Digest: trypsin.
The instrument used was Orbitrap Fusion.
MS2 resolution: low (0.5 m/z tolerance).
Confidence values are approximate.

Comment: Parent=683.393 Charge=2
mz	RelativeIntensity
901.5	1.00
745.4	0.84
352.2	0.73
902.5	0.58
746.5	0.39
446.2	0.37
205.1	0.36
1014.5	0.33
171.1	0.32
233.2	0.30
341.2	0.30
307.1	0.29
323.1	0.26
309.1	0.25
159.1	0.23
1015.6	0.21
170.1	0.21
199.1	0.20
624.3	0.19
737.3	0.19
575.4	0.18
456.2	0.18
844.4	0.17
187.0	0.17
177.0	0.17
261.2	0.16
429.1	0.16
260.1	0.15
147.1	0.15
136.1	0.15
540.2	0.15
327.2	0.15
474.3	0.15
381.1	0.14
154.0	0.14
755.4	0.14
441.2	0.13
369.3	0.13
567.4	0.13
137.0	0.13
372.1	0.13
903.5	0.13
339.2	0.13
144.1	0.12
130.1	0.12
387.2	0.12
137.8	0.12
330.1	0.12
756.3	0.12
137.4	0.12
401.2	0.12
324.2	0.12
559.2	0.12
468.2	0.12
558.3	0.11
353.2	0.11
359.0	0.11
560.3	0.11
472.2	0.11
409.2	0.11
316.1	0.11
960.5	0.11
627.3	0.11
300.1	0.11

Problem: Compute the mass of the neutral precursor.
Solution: (m/z − 1.00728) × 2 = 1364.771 Da.

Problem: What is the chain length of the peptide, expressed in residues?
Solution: 13 residues long.

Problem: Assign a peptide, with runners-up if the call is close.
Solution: FGFLGVGLESVLK
Estimated probability: 99%

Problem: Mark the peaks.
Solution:
147.1	y1
177.0	a2
187.0	b2-H2O
205.1	b2
260.1	y2
341.2	y3-H2O
352.2	b3
353.2	b3 isotope
446.2	y4
558.3	y5-NH3
575.4	y5
745.4	y7
746.5	y7 isotope
844.4	y8
901.5	y9
902.5	y9 isotope
1014.5	y10
1015.6	y10 isotope

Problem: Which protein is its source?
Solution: Polysaccharide pyruvyl transferase domain-containing protein (Tery_0147, Q11A32), residues 105 to 117.

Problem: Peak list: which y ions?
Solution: y1, y2, y4, y5, y7, y8, y9 and y10.